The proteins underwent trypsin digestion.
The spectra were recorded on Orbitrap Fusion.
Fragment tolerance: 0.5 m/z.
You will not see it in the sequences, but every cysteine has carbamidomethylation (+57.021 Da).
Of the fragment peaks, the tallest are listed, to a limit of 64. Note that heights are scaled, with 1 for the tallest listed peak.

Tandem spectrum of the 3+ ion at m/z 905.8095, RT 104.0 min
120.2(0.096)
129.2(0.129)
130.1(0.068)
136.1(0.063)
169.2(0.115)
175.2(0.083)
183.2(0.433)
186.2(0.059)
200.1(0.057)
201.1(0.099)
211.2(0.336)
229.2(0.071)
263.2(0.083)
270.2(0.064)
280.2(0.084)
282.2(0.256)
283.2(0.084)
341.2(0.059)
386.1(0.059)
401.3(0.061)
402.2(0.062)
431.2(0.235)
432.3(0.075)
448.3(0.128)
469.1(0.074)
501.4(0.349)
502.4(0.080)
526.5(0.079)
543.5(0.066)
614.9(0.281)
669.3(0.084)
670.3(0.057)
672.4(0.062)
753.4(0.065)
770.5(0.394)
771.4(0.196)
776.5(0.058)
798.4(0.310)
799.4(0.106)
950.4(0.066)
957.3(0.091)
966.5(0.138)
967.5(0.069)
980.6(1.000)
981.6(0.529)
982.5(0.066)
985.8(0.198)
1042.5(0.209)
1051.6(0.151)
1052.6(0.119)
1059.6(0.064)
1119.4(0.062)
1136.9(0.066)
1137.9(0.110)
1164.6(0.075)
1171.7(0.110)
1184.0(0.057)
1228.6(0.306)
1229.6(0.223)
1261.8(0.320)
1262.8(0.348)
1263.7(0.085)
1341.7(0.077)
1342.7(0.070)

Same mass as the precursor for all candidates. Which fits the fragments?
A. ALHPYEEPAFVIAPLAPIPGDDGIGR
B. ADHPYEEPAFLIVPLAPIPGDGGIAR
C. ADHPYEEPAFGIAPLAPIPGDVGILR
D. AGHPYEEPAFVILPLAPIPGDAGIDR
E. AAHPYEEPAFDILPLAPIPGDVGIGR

E, AAHPYEEPAFDILPLAPIPGDVGIGR.

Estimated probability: 0.99
Peak identities: 120.2: imm F, 136.1: imm Y, 175.2: y1+, 263.2: b3-NH3+, 280.2: b3+, 402.2: y4+, 448.3: b8++, 501.4: y5+, 502.4: y5+ isotope, 526.5: y11++, 614.9: b11++, 669.3: b6+, 753.4: y8-NH3+, 770.5: y8+, 771.4: y8+ isotope, 776.5: b14++, 798.4: b7+, 799.4: b7+ isotope, 966.5: b9+, 967.5: b9+ isotope, 980.6: y10+, 981.6: y10+ isotope, 1051.6: y11+, 1052.6: y11+ isotope, 1164.6: y12+, 1228.6: b11+, 1229.6: b11+ isotope, 1261.8: y13+, 1341.7: b12+, 1342.7: b12+ isotope